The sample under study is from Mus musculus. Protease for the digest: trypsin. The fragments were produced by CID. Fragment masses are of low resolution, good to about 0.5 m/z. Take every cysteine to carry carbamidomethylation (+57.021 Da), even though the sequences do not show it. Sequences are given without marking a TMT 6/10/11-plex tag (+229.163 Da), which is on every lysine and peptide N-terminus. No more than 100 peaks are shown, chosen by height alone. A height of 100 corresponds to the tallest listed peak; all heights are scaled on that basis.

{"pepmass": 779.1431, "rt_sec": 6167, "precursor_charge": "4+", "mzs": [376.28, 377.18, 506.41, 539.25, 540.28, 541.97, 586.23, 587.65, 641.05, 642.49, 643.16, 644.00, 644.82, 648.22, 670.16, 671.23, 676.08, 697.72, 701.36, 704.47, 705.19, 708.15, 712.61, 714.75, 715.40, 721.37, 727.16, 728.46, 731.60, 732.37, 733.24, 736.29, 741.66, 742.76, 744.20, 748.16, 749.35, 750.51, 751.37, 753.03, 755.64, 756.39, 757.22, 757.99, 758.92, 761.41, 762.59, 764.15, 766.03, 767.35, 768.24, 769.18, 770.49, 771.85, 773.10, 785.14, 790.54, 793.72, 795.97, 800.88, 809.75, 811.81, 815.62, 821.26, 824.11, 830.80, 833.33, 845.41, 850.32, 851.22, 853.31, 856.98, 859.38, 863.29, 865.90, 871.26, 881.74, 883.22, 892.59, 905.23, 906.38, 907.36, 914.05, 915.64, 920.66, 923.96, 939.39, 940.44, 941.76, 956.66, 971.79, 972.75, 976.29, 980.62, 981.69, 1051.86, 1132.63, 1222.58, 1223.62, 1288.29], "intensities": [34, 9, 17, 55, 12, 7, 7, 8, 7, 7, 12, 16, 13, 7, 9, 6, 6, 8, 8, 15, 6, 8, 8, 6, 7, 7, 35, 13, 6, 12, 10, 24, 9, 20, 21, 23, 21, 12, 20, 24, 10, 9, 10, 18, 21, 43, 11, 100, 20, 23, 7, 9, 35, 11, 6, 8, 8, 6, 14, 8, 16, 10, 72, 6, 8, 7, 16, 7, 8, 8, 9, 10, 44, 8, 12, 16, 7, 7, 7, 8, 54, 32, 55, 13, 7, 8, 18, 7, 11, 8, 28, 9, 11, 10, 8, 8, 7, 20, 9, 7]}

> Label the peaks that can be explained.
376.28 is y1 +K, 539.25 is y2 +Y, 670.16 is y3 +M, 727.16 is y4 +G, 586.23 is y8 2+, 914.05 is y14 2+, 1051.86 is y16 2+ +YI, 704.47 is b6, 758.92 is b12 2+, 815.62 is b13 2+ +L, 865.90 is b14 2+ +T, 915.64 is b15 2+ +V, 1222.58 is b21 2+, 1288.29 is b22 2+ +M, 939.39 is y6-NH3, 833.33 is b7-H2O, 906.38 is b15-H2O 2+, 856.98 is y13 2+ or b14-H2O 2+, 377.18 is y1 isotope, 540.28 is y2 isotope, 940.44 is y6-NH3 isotope

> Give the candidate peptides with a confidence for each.
1. SAMGAGFCYINDLTVIQSTQGMYK, 0.99

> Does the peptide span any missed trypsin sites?
Missed sites: 0.

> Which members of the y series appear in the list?
y1, y2, y3, y4, y8, y14 and y16.

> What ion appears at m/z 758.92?
Assignment for m/z 758.92: b12 2+, i.e. the first 12 residues (SAMGAGFCYIND), charge 2+.

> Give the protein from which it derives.
Glucose 1,6-bisphosphate synthase (Pgm2l1, Q8CAA7), residues 74 to 97.